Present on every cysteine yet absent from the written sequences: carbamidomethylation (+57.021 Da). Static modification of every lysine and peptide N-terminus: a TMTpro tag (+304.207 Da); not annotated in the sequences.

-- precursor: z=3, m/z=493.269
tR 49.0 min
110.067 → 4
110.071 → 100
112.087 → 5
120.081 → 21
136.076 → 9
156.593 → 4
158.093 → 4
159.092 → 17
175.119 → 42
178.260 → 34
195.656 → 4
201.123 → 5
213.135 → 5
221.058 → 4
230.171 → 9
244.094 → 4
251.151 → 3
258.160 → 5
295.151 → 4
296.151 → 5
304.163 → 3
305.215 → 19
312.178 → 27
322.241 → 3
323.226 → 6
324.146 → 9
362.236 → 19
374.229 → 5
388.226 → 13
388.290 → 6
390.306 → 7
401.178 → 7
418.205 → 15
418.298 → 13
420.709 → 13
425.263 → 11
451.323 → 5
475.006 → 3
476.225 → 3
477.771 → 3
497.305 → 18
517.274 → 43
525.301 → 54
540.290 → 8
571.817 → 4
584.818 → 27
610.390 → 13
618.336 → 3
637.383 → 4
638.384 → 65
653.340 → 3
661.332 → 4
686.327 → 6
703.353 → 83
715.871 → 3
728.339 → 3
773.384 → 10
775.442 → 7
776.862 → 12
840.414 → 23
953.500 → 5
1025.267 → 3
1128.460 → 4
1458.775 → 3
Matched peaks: y1 (175.119); y2 (304.163); y3 (418.205); y4 (517.274); y5 (703.353); y6 (840.414); y6²⁺ (420.709); y7 (953.500); b1 (362.236); b2 (525.301); b3 (638.384); b4 (775.442); b4²⁺ (388.226); y1-NH3 (158.093); y3-NH3 (401.178); y5-NH3 (686.327); a2 (497.305); a3 (610.390); internal NE (244.094); internal LH (251.151); internal HW-CO (296.151); internal HW (324.146); imm H (110.071); imm R-NH3 (112.087); imm Y (136.076); imm W (159.092); cleaved tag (305.215)
Candidate peptides:
1. GYLHWVNER | secure
Theoretical neutral mass: 1476.7798 Da
Share of listed intensity explained: 68%
Backbone bonds with an ion: 8 of 8
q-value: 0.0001

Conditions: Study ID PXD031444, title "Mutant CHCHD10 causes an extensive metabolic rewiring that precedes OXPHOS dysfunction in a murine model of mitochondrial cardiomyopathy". The sample material stems from Mus musculus. The sample: material: heart. The peptides come from proteins digested with trypsin. Instrument: Orbitrap Fusion Lumos (fragmentation by HCD).